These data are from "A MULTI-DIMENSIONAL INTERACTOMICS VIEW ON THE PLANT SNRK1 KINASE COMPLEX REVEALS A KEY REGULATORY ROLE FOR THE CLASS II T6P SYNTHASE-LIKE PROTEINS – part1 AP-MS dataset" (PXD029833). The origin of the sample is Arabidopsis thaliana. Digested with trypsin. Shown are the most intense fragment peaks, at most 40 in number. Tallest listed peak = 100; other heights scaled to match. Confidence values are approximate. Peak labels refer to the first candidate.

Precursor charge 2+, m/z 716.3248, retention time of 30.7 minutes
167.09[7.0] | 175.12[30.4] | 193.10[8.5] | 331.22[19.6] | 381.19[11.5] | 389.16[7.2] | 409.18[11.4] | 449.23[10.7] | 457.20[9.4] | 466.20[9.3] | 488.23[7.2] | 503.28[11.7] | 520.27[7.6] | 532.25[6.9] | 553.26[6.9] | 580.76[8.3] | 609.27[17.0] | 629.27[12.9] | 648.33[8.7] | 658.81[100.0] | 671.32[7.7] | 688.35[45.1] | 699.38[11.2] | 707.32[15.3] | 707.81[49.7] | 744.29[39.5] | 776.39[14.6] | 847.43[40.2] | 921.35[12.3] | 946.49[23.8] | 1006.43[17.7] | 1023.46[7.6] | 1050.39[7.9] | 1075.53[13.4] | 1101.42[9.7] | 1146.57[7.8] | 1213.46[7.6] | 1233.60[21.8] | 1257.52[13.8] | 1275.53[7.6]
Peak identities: 175.12: y1 | 331.22: y2 | 688.35: y5 | 1023.46: y8 | 580.76: y9 2+ | 609.27: y10 2+ | 658.81: y11 2+ | 409.18: b4 | 466.20: b5 | 629.27: b6 | 744.29: b7 | 1101.42: b10 | 1257.52: b11 | 671.32: y5-NH3 | 1006.43: y8-NH3 | 381.19: a4 | 707.32: precursor-H2O 2+ | 707.81: precursor-NH3 2+
Assignment: DVGHGYDMPERR, 0.99
Modifications: none
Formula: C59H90N20O20S
Calculated mass: 1430.6361 Da
Error: -0.7 ppm
Matched intensity: 62%
Bonds covered: 9 of 11
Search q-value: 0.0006
Precursor neutral mass: 1430.635 Da
Order not fixed by the main ion series: M8-E10